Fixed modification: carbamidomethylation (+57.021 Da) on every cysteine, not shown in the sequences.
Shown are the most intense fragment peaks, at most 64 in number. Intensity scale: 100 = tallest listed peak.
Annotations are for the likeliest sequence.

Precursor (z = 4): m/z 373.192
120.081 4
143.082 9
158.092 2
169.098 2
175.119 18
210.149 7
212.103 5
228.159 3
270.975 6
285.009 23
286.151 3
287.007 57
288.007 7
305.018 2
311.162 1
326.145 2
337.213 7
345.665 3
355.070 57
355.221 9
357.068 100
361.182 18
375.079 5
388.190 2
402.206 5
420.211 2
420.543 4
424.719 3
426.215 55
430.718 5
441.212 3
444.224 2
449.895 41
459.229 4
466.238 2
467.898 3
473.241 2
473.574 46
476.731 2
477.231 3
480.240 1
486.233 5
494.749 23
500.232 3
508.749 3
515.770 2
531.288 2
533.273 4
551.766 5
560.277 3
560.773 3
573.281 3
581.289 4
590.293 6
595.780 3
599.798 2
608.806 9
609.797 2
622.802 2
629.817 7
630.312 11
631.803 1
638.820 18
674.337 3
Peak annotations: -
Matches: unidentified
Neutral mass: 1488.739 Da

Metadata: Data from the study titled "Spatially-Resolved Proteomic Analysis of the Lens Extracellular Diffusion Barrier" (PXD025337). Species of origin: Bos taurus. Recorded for this sample: material: lens cortex (laser capture microdissected). Enzyme: trypsin. Fragmentation by HCD; spectra measured on Q Exactive Plus.